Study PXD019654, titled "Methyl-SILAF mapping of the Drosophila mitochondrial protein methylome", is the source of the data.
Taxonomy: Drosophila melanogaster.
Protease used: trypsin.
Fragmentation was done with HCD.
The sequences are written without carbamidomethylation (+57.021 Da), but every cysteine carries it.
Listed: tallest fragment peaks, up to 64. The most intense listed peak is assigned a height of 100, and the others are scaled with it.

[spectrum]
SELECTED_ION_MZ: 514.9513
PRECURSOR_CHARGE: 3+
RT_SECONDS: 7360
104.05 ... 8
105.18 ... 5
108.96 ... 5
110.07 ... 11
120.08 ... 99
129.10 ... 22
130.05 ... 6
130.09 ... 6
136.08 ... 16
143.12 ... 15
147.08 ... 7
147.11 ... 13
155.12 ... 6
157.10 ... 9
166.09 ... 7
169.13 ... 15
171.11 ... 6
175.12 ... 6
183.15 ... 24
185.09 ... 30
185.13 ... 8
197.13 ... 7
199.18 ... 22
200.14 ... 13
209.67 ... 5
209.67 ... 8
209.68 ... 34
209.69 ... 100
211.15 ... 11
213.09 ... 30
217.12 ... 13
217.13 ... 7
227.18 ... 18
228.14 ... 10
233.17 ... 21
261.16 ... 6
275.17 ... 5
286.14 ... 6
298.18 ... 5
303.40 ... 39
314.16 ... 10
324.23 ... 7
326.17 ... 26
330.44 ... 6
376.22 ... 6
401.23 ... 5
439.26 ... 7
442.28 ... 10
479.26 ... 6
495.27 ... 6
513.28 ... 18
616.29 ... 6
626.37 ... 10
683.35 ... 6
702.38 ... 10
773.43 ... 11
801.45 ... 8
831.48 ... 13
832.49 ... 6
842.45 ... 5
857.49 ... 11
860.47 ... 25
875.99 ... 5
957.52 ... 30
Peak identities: 147.11 y1, 275.17 y2, 376.22 y3, 513.28 y4, 626.37 y5, 773.43 y6, 860.47 y7, 957.52 y8, 479.26 y8++, 213.09 b2, 326.17 b3, 439.26 b4, 129.10 y1-H2O, 130.09 y1-NH3, 495.27 y4-H2O, 842.45 y7-H2O, 185.09 a2, 298.18 a3, 324.23 int PIL, 683.35 int PSFIHT, 110.07 imm H, 120.08 imm F
Interpretation: DPILFPSFIHTQK
Match probability: 0.99
Mods: none
Molecular formula: C74H111N17O19
Monoisotopic mass: 1541.8242 Da
Cleavages seen: 11 of 12
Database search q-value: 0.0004
Source protein: Catalase (Cat, P17336)
Organism: Drosophila melanogaster
Measured neutral mass: 1541.832 Da
Order not shown by the fragments: D1-P2